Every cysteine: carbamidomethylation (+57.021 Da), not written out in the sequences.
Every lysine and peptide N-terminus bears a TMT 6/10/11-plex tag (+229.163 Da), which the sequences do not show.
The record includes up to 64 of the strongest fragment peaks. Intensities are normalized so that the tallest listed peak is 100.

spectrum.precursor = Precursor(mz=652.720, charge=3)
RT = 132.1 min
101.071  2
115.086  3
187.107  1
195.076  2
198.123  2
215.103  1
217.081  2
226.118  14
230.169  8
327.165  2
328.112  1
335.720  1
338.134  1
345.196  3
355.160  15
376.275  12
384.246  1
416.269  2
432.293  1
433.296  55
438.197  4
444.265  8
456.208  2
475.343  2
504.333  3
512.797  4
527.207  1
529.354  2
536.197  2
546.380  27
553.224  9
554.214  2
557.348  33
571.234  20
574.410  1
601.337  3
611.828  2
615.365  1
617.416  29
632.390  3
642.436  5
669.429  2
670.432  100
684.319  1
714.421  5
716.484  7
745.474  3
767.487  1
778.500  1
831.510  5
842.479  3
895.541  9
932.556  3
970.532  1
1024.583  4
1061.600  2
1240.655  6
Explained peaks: 376.275 -> y1 +K, 433.296 -> y2 +G, 546.380 -> y3 +L, 617.416 -> y4 +A, 716.484 -> y5 +V, 831.510 -> y6 +D, 932.556 -> y7 +T, 1061.600 -> y8 +E, 345.196 -> b1 +D, 444.265 -> b2 +V, 557.348 -> b3 +L, 670.432 -> b4 +L, 767.487 -> b5 +P, 895.541 -> b6 +Q, 1024.583 -> b7 +E, 1240.655 -> b9 +TD, 529.354 -> a3, 642.436 -> a4, 187.107 -> int. DV-28, 198.123 -> int. PQ-28, 215.103 -> int. DV, 217.081 -> int. TD, 226.118 -> int. PQ, 355.160 -> int. PQE, 456.208 -> int. PQET, 571.234 -> int. PQETD, 101.071 -> Q immonium, 230.169 -> intact tag
Candidates:
1) DVLLPQETDVALGK (99%)
PTMs: only the fixed ones
Matched intensity: 85%
Cleavages seen: 13 of 13
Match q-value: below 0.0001
Organism: Felis catus
Neutral mass: 1955.138 Da

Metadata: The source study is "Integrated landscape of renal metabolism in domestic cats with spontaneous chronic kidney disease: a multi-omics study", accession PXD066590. Species sampled: Felis catus. Sample conditions: material: kidney cortex. Digested with trypsin. The instrument in this experiment was Orbitrap Fusion Lumos.